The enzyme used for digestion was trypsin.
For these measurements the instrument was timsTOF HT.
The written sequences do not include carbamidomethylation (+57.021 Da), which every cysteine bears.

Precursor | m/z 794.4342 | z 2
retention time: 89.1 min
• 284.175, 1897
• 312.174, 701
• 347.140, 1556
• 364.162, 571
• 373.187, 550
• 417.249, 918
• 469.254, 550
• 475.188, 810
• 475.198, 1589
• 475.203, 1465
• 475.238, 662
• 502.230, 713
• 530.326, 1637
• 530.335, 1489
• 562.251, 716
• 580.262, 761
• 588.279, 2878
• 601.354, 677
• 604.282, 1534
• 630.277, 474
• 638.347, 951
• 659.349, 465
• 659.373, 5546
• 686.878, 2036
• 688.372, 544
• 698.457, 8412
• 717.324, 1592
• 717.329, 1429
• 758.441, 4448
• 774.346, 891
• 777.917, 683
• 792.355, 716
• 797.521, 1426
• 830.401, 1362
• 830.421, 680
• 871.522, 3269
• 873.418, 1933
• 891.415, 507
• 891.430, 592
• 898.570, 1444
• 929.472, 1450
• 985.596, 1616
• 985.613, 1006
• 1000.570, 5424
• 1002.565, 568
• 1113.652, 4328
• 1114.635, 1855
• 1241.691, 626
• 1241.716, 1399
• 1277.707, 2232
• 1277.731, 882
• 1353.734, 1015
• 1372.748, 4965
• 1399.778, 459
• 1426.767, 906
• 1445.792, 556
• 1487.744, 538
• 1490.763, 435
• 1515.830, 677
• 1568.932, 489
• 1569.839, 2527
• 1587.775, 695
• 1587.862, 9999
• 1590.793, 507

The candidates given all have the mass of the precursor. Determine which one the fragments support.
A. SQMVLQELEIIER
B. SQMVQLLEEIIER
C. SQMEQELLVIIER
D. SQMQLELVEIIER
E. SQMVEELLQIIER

Pick D, SQMQLELVEIIER. The counts of b and y ions that match are 8 for A, 8 for B, 6 for C, 16 for D and 6 for E.

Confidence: highly likely, 90%
Fragment matches: 347.140: b3; 373.187: internal MQL; 417.249: y3; 475.198: b4; 502.230: internal MQLE; 530.326: y4; 588.279: b5; 659.373: y5; 686.878: y11++; 717.324: b6; 758.441: y6; 830.401: b7; 871.522: y7; 929.472: b8; 1000.570: y8; 1113.652: y9; 1241.716: y10; 1372.748: y11